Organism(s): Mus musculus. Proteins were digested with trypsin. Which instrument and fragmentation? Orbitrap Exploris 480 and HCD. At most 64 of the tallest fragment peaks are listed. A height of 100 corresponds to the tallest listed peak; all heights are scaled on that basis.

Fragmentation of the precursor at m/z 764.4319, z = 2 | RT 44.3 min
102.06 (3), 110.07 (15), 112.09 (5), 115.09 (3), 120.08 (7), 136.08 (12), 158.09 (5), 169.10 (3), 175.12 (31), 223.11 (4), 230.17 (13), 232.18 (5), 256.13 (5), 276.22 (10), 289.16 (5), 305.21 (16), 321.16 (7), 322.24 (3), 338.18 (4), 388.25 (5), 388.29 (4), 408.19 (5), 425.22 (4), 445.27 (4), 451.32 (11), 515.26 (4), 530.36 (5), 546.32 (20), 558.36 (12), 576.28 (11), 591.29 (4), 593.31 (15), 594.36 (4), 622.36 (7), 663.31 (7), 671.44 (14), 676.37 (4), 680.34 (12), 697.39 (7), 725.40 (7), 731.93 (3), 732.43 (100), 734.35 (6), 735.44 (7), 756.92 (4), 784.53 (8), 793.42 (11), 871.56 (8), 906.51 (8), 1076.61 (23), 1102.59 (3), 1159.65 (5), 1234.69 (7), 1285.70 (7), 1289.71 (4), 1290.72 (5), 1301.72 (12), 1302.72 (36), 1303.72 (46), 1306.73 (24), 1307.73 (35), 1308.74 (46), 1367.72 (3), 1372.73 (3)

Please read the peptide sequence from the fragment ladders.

Neutral precursor mass: 1526.849 Da, from m/z 764.4319 at charge 2+.

Beginning at water plus a proton (19.018), read the y ions from the C-terminus:
y1 175.12: +156.10 = R
y2 338.18: +163.06 = Y
y3 425.22: +87.04 = S
y5 593.31: +168.09 = a gap that could be A + P
y6 680.34: +87.03 = S
y7 793.42: +113.08 = L/I
y8 906.51: +113.09 = L/I
y10 1076.61: +170.10 = a gap that could be A + V, or G + L/I
Beyond the last y ion, up to the whole peptide (MH+): 451.25 = M(+15.99) with the terminal +304.21

The b series is read from the N-terminus and starts from a proton (1.007):
b? 622.36: +621.35 = a gap (residues unknown)
b? 735.44: +113.08 = L/I

These singly charged ions give only part of the sequence: [TMTpro]-M[Oxidation][170.10]LLS[168.09]SYR. L is written for L/I.

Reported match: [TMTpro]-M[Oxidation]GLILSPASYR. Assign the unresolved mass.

170.10 = GL (calculated 170.106)
168.09 = PA (calculated 168.090)
The whole peptide comes to 1526.845 Da, against 1526.849 measured.

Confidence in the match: 99%
Assigned peaks: 732.43 -> precursor-CH4SO++, 175.12 -> y1+, 1076.61 -> y10+, 305.21 -> intact tag, 593.31 -> y5+, 671.44 -> b4-CH4SO+, 558.36 -> b3-CH4SO+, 680.34 -> y6+, 136.08 -> Y immonium, 793.42 -> y7+, 576.28 -> y5-NH3+, 871.56 -> b6-CH4SO+, 784.53 -> b5-CH4SO+, 906.51 -> y8+, 735.44 -> b4+, 622.36 -> b3+, 663.31 -> y6-NH3+, 321.16 -> y2-NH3+, 256.13 -> int. SPA, 158.09 -> y1-NH3+, 408.19 -> y3-NH3+, 112.09 -> R-NH3 immonium, 338.18 -> y2+, 445.27 -> b2-CH4SO+, 425.22 -> y3+, 594.36 -> a3+